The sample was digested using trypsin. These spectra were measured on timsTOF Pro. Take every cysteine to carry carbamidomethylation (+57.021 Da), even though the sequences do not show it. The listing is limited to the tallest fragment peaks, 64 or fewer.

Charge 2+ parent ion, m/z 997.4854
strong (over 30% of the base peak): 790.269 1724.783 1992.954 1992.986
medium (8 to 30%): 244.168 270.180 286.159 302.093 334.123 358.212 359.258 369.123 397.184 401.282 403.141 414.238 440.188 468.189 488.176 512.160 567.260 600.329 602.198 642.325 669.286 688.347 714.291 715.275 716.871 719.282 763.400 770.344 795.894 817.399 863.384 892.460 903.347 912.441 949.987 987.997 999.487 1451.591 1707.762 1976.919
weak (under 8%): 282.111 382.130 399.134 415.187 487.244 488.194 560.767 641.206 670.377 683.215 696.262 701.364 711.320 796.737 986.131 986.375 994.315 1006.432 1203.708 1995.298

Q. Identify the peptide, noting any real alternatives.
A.
1. GIVWGEDTLMEYLENPK	0.99

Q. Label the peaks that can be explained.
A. 244.17 = y2 | 270.18 = b3 | 358.21 = y3 | 487.24 = y4 | 488.18 = internal WGED | 600.33 = y5 | 642.33 = b6 | 763.40 = y6 | 912.44 = y15^2 | 1707.76 = y14-NH3 | 1724.78 = y14

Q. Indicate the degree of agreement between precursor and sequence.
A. The theoretical m/z is 997.4824, which gives an error of +3.0 ppm.

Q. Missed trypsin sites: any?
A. None present.